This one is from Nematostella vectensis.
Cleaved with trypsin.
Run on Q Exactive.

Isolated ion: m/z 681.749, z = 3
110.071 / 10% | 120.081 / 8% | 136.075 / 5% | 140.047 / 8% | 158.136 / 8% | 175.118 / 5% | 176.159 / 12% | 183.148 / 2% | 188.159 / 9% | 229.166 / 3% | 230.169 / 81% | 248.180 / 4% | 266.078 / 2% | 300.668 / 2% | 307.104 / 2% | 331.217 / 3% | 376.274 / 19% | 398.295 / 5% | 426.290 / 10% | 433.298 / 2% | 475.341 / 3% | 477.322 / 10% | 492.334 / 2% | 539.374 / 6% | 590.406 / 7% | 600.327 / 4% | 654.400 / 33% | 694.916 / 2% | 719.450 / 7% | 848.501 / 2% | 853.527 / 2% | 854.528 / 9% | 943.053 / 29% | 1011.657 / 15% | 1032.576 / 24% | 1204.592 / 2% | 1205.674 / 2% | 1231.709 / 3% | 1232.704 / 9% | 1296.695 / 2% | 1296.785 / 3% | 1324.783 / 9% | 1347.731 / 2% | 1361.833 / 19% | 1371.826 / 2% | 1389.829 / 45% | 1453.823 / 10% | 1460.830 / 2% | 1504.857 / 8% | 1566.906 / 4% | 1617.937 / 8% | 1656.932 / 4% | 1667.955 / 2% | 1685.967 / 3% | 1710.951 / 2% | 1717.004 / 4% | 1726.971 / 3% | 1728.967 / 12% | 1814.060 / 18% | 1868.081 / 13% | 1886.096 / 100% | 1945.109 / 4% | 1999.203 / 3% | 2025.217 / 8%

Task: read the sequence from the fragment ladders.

The neutral mass is 2042.225 Da for the 3+ precursor at m/z 681.749.

From the C-terminus, the y series, with water plus one proton (19.018) as its origin:
y1 376.274: +357.256 = K(+229.16)
y2 477.322: +101.048 = T
y3 590.406: +113.084 = L/I
y4 719.450: +129.044 = E
y ion 1032.576: +313.126 = a gap that this step does not resolve
y ion 1389.829: +357.253 = K(+229.16)
y ion 1504.857: +115.028 = D
y ion 1617.937: +113.080 = L/I
y ion 1717.004: +99.067 = V
Last y -> MH+ (whole peptide): 326.23 = P with the terminal +229.16

b series read N-terminus first; origin at a proton (1.007):
b2 426.290: +425.283 = a gap (could be P + V, after taking off the terminal +229.16, in either order)
b3 539.374: +113.084 = L/I
b4 654.400: +115.026 = D
b5 1011.657: +357.257 = K(+229.16)
b ion 1324.783: +313.126 = a gap that this step does not resolve
b ion 1453.823: +129.040 = E
b ion 1566.906: +113.083 = L/I
b ion 1667.955: +101.049 = T
MH+ - H2O - last b ion: 357.27 = K(+229.16)

Result: (tmt)-PVLDK(tmt)[313.126]ELTK(tmt), incomplete where a mass is shown. I and L are not distinguished.

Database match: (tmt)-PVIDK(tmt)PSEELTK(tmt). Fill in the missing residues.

- PSE: calculated 313.127, observed 313.126
Whole peptide: calculated 2042.223 Da, measured 2042.225.

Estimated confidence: 99%
Peak annotations:
ion	m/z
whole tag	230.17
y1	376.27
a2	398.30
b2	426.29
y2	477.32
b3	539.37
y3	590.41
b4	654.40
y4	719.45
b5	1011.66
y7	1032.58
a8	1296.79
b8	1324.78
y8-H2O	1371.83
y8	1389.83
b9	1453.82
y9	1504.86
b10	1566.91
y10	1617.94
b11	1667.96
y11	1717.00